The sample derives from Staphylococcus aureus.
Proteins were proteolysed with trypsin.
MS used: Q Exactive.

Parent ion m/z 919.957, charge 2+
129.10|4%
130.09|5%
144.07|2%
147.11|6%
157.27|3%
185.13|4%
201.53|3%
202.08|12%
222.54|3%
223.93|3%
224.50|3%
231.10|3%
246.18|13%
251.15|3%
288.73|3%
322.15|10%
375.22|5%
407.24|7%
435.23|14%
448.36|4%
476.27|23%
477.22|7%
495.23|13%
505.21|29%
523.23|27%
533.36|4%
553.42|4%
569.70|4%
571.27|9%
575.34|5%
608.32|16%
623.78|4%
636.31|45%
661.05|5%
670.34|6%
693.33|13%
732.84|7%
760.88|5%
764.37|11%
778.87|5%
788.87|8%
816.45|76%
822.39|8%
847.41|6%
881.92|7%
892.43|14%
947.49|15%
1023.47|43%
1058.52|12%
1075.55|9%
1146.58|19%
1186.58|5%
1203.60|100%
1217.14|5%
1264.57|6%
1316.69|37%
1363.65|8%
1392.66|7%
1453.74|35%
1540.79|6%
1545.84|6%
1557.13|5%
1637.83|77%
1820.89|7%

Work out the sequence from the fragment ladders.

Precursor record: m/z 919.957 | charge 2+ | neutral mass 1837.899 Da.

The y series goes from the C-terminus, and its starting value is water plus a proton (19.018):
y1 147.11: +128.09 = K
y2 246.18: +99.07 = V
y3 375.22: +129.04 = E
y4 476.27: +101.05 = T
y5 575.34: +99.07 = V
y? 816.45: +241.11 = a gap, not read here
y? 947.49: +131.04 = M
y? 1075.55: +128.06 = Q
y? 1146.58: +71.03 = A
y? 1203.60: +57.02 = G
y? 1316.69: +113.09 = L/I
y? 1453.74: +137.05 = H
y? 1540.79: +87.05 = S
y? 1637.83: +97.04 = P
Delta mass, final y ion to intact peptide (MH+): 201.08 = maybe N + S; order not shown

Take a proton (1.007) as the start and read the b series from the N-terminus:
b2 202.08: +201.07 = maybe N + S; order not shown
b? 523.23: +321.15 = a gap, not read here
b? 636.31: +113.08 = L/I
b? 693.33: +57.02 = G
b? 764.37: +71.04 = A
b? 892.43: +128.06 = Q
b? 1023.47: +131.04 = M
b? 1264.57: +241.10 = a gap, not read here
b? 1363.65: +99.08 = V

Reading, N- to C-terminus: [201.07 Da]PSHLGAQM[241.10 Da]VTEVK (unresolved stretches are given as masses). Leu and Ile weigh the same, so both are written L.

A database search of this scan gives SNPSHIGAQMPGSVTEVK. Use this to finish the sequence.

SN accounts for the 201.07 gap (calc. 201.075).
PGS accounts for the 241.10 gap (calc. 241.106).
The peptide's calculated mass is 1837.899 Da.

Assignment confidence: confident, 99%
Annotation:
129.10,y1-H2O
130.09,y1-NH3
147.11,y1
202.08,b2
231.10,int TE
246.18,y2
251.15,int HI
322.15,int PSH
375.22,y3
435.23,int PSHI
476.27,y4
495.23,a5
505.21,b5-H2O
523.23,b5
571.27,int PGSVTE
575.34,y5
608.32,a6
623.78,b13-H2O(2+)
636.31,b6
693.33,b7
732.84,b15(2+)
764.37,b8
816.45,y8
892.43,b9
947.49,y9
1023.47,b10
1058.52,y10-NH3
1075.55,y10
1146.58,y11
1186.58,y12-NH3
1203.60,y12
1264.57,b13
1316.69,y13
1363.65,b14
1453.74,y14
1540.79,y15
1637.83,y16